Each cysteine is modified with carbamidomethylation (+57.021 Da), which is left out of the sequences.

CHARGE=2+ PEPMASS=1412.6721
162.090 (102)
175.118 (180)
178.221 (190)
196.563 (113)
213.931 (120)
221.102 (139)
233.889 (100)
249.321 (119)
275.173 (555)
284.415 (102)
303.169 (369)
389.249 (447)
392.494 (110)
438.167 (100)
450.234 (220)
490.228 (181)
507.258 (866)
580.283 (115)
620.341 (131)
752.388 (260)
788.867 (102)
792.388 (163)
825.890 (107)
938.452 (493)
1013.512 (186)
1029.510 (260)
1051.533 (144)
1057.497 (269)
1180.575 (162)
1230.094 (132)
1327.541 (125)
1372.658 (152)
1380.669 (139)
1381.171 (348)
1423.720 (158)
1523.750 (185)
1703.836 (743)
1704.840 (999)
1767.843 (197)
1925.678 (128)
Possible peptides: {"[Delta:H(2)C(2)]-LYFGLGDQHPM[Oxidation]TLEEIGETFDLTR": "highly likely, 85%", "other": "less likely, 15%"}
Error: -4.6 ppm
Matched intensity: 73%
From protein: RNA polymerase, sigma 70 subunit, RpoD family (Fjoh_1433, A5FK06)
Location: 236-259
Observed mass: 2823.330 Da
Stretches of unproven order: L1-Y2, G6-D7, Q8-H9, P10-M11, T12-E14, G17-E18, T19-D21, L22-T23
Annotated peaks: {"y1": 175.118, "a2": 275.173, "b2": 303.169, "y3": 389.249, "b3": 450.234, "b4": 507.258, "b5": 620.341, "y6": 752.388, "b7": 792.388, "y8": 938.452, "a9": 1029.510, "y9": 1051.533, "b9": 1057.497, "y10": 1180.575, "parent-CH4SO^2": 1380.669, "parent-CH4SO^2+i": 1381.171, "y13": 1523.750, "y15-CH4SO": 1703.836, "y15-CH4SO+i": 1704.840, "y15": 1767.843}

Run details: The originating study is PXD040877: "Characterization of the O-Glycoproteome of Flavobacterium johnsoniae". Sample organism: Flavobacterium johnsoniae UW101. Experimental condition: strain: UW101; material: soluble fraction; extract: SDS-PAGE gel bands, trypsin digest. The digest was prepared with trypsin. Mass spectrometer: Orbitrap Fusion Lumos.